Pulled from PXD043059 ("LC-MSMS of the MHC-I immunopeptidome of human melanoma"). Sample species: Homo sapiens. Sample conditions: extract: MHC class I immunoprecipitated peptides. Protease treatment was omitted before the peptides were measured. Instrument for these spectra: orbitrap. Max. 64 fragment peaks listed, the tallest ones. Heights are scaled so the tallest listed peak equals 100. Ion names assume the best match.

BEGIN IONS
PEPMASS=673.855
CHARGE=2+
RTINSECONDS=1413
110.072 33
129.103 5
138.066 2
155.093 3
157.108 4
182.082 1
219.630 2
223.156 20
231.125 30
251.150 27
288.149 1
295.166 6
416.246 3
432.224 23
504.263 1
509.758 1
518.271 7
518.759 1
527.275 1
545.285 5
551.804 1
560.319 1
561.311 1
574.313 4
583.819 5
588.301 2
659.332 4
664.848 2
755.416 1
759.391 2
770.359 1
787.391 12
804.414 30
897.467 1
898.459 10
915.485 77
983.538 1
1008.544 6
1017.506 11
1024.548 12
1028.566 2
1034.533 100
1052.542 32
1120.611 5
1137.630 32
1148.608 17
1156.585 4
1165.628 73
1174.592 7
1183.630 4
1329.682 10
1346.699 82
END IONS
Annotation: 110.072 immonium H; 182.082 y1; 223.156 int HI-CO; 251.150 int HI; 288.149 b2; 295.166 y2; 416.246 b3; 432.224 y3; 527.275 b4-H2O; 545.285 b4; 560.319 y4; 574.313 b9-H2O²⁺; 659.332 b5; 664.848 precursor-H2O²⁺; 759.391 a6; 770.359 b6-NH3; 787.391 b6; 897.467 b7-H2O; 898.459 b7-NH3; 915.485 b7; 1024.548 a8; 1034.533 b8-H2O; 1052.542 b8; 1137.630 a9; 1148.608 b9-NH3; 1165.628 b9; 1346.699 precursor
Candidate: RMKENQKHIY (0.99)
Chemical formula: C58H95N19O16S | Matched intensity: 80% | Cleavages seen: 8 of 9 | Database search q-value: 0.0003 | Protein match: Heat shock protein HSP 90-alpha (HSP90AA1, P07900) | Protein's organism: Homo sapiens | Neutral mass: 1345.695 Da | Stretches of unproven order: R1-M2